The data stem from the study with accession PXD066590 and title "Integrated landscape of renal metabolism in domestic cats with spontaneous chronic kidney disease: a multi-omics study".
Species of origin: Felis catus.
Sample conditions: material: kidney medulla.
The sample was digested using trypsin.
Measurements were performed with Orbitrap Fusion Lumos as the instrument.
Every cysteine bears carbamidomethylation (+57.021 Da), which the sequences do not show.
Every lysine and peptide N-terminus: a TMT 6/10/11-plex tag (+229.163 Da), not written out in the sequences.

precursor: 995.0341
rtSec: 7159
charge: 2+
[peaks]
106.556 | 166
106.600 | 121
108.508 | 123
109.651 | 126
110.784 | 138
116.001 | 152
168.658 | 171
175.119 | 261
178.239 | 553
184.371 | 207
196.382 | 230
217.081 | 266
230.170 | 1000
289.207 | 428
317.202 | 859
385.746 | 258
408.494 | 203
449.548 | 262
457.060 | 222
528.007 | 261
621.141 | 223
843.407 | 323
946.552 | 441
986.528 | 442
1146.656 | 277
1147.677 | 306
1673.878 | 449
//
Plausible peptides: {"SPGQEDTVLNGNFIIR": "90%"}
Chemical formula: C84[13C]4H142N23[15N]O28
Intensity explained: 48%
Bond coverage: 4 of 15
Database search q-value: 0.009
Organism: Felis catus
Matched peaks: [(175.119, "y1"), (946.552, "y8"), (1146.656, "y10"), (317.202, "b1"), (843.407, "b6"), (289.207, "a1"), (986.528, "parent-NH3^2"), (230.170, "cleaved tag")]